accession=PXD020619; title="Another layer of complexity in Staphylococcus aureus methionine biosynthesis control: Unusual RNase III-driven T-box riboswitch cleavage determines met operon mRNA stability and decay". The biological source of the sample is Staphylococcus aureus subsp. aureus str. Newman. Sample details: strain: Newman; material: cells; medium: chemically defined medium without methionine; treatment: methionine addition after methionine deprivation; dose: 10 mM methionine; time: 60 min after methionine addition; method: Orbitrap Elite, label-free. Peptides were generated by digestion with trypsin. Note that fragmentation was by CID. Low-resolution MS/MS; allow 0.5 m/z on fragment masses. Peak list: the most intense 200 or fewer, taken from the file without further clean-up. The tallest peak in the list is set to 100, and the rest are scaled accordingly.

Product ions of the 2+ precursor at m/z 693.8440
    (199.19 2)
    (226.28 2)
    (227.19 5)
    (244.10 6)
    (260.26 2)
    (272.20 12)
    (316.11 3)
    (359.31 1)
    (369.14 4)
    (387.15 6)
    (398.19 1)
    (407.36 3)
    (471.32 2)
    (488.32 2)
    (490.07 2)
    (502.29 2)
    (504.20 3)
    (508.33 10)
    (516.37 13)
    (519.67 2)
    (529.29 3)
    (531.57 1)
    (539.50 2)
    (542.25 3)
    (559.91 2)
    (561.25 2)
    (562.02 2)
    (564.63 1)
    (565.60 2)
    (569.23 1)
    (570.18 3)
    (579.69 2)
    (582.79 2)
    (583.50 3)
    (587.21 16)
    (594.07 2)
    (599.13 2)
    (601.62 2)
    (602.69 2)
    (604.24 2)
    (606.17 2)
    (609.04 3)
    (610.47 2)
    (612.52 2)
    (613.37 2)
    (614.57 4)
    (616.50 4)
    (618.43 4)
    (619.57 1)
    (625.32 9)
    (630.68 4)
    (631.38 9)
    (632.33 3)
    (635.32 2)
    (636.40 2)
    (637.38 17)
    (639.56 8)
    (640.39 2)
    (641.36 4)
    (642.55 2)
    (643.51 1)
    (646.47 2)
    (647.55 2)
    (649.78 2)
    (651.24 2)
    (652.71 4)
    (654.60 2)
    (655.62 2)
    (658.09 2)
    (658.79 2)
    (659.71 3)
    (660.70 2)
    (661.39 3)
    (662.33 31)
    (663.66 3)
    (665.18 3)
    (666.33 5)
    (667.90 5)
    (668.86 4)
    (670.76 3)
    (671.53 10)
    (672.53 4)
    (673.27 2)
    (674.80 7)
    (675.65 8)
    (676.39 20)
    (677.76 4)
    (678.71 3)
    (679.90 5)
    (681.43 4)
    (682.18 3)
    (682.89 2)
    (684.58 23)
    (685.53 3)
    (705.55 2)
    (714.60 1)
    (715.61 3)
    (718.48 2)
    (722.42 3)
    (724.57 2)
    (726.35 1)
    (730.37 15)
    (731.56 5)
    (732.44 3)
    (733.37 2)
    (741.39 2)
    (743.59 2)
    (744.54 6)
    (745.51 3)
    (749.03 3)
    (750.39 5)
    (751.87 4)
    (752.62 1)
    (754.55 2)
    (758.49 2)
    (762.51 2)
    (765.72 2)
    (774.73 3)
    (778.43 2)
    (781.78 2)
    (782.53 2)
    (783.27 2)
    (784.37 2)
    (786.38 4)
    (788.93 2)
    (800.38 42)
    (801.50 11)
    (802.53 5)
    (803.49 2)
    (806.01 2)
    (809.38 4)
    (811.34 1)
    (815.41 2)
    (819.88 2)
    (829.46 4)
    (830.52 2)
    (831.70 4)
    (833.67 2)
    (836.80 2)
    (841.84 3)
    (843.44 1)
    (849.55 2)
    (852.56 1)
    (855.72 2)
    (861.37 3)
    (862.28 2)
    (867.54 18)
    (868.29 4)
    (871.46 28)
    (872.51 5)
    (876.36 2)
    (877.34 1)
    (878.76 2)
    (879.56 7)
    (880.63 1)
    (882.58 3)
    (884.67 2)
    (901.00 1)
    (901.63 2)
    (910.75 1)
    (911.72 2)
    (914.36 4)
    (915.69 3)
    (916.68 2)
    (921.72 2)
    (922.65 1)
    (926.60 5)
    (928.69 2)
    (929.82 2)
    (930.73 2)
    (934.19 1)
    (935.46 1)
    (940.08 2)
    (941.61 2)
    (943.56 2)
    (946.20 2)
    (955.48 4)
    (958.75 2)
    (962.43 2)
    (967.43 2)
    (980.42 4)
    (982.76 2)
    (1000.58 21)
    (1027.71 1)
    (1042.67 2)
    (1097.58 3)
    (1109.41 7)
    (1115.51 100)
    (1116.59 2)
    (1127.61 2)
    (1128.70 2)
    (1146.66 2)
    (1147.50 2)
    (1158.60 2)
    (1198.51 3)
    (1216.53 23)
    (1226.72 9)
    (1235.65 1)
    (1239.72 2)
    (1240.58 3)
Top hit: (cam)-ITDEAYETFLK (confidence 85%) / something unlisted (confidence 15%)
PTMs: carbamidomethylation on the N-terminus; Chemical formula: C63H95N13O22; Intensity explained: 40%; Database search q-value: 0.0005; Source protein: 5-methyltetrahydropteroyltriglutamate--homocysteine methyltransferase (metE, A6QE38); Species: Staphylococcus aureus; Neutral mass: 1385.673 Da
Peak assignments:
* 260.26 = y(2)
* 407.36 = y(3)
* 508.33 = y(4)
* 637.38 = y(5)
* 800.38 = y(6)
* 871.46 = y(7)
* 1000.58 = y(8)
* 1115.51 = y(9)
* 1216.53 = y(10)
* 272.20 = b(2)
* 387.15 = b(3)
* 516.37 = b(4)
* 587.21 = b(5)
* 750.39 = b(6)
* 980.42 = b(8)
* 1240.58 = b(10)
* 1097.58 = y(9)-H2O
* 369.14 = b(3)-H2O
* 861.37 = b(7)-H2O
* 244.10 = a(2)
* 488.32 = a(4)
* 684.58 = precursor-H2O^2
* 801.50 = y(6) iso1
* 862.28 = b(7)-H2O iso1
* 872.51 = y(7) iso1
* 1116.59 = y(9) iso1